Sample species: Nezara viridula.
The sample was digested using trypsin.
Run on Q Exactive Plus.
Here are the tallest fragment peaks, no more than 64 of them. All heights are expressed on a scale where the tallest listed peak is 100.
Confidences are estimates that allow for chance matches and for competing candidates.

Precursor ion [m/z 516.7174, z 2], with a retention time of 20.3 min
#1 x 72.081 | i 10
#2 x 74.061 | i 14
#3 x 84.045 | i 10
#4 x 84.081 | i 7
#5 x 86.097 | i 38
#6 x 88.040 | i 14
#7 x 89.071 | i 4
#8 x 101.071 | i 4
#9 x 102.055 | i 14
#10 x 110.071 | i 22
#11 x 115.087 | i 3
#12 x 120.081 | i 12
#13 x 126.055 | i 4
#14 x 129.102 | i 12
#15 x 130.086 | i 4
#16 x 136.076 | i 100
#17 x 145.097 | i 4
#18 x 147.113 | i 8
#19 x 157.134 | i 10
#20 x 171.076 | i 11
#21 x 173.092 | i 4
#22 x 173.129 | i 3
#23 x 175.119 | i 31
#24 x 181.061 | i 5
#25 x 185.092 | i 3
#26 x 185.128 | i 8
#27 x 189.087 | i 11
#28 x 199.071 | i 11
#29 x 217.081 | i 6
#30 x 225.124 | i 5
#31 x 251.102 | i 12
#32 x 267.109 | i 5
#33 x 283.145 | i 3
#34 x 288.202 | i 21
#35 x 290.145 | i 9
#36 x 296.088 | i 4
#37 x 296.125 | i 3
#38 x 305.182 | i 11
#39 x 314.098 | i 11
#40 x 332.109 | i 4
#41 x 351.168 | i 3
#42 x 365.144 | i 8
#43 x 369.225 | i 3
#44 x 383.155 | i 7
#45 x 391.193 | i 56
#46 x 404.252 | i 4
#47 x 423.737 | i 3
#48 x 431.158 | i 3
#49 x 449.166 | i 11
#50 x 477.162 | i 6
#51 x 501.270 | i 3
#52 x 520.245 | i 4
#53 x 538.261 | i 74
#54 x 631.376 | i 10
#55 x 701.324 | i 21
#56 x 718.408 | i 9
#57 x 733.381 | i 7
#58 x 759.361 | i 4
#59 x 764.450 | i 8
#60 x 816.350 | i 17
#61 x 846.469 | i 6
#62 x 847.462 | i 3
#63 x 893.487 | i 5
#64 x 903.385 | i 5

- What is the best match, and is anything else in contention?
  ESDYFTDR, probability 0.99

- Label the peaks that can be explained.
  136.076 → imm Y
538.261 → y4
391.193 → y3
175.119 → y1
701.324 → y5
816.350 → y6
88.040 → imm D
74.061 → imm T
102.055 → a1
120.081 → imm F
199.071 → b2-H2O
189.087 → a2
314.098 → b3-H2O
84.045 → imm E-H2O
290.145 → y2
477.162 → b4-H2O
217.081 → b2
903.385 → y7
520.245 → y4-H2O
332.109 → b3
351.168 → y5++

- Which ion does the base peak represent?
  m/z 136.076, ion imm Y, the immonium ion of tyrosine.

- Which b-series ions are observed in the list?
  b2 and b3.